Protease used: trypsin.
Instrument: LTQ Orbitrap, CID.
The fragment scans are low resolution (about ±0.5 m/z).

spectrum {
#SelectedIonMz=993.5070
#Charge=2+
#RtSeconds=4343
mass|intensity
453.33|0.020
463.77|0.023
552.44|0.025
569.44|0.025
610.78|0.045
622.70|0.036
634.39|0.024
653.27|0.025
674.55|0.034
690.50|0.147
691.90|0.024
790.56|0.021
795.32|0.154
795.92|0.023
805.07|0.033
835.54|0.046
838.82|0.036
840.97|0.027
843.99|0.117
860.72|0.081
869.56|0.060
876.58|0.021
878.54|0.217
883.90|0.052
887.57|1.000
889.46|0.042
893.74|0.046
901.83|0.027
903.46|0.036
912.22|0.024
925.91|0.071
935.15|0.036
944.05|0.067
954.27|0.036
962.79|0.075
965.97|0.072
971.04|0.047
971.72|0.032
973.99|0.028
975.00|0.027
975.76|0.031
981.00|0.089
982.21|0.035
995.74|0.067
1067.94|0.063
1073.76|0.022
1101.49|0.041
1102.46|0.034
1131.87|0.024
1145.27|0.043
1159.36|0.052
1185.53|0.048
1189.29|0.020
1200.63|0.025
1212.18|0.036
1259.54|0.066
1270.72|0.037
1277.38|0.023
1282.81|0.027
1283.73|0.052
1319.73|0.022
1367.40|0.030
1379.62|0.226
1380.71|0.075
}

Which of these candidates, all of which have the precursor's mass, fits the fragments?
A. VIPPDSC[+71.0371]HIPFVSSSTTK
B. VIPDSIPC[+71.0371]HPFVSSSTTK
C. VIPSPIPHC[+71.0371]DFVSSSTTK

C fits best. Matched b and y fragment ions: 7 for A, 6 for B and 12 for C.

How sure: very high
Peaks accounted for: 690.50: y12++; 795.32: y14++; 878.54: y16-H2O++; 887.57: y16++; 1259.54: b11-H2O; 1379.62: y12; 1380.71: y12 iso1